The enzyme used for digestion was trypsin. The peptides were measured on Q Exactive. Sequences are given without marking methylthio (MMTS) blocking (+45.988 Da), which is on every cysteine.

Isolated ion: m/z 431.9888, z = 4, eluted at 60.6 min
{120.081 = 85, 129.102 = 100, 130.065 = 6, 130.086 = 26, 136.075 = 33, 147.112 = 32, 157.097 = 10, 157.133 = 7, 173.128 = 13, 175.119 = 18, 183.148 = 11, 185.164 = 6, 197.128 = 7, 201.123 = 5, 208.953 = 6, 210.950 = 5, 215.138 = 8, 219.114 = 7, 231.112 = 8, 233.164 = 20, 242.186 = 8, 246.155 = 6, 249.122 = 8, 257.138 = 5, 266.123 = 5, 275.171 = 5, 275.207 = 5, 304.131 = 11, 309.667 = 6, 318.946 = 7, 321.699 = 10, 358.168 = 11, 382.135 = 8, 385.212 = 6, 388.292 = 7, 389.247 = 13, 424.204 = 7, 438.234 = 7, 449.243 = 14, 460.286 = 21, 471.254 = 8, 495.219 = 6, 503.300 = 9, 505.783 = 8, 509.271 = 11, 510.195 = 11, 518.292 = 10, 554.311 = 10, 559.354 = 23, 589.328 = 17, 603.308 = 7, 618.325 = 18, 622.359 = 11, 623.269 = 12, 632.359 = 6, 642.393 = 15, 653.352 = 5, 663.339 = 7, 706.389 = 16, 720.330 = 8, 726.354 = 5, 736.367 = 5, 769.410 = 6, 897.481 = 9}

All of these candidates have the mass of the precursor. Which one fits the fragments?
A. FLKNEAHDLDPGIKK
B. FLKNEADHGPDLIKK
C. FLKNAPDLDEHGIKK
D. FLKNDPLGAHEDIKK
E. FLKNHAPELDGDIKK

Answer: D

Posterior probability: 99%
Ion assignments: imm. F at 120.081, y1-H2O at 129.102, y1-NH3 at 130.086, y1 at 147.112, a2 at 233.164, GAH internal at 266.123, y2 at 275.207, b5²⁺ at 309.667, HED internal at 382.135, y6²⁺ at 385.212, y3 at 388.292, b3 at 389.247, y8²⁺ at 449.243, LKND internal at 471.254, HEDI internal at 495.219, b4 at 503.300, y9²⁺ at 505.783, y10²⁺ at 554.311, b11-NH3²⁺ at 603.308, b5 at 618.325, y5 at 632.359, y6 at 769.410, y8 at 897.481
Likely also present: EILAYGAK, 2+, precursor 432.75. Ions: y3 at 275.171, y4 at 438.234, y5 at 509.271, y6 at 622.359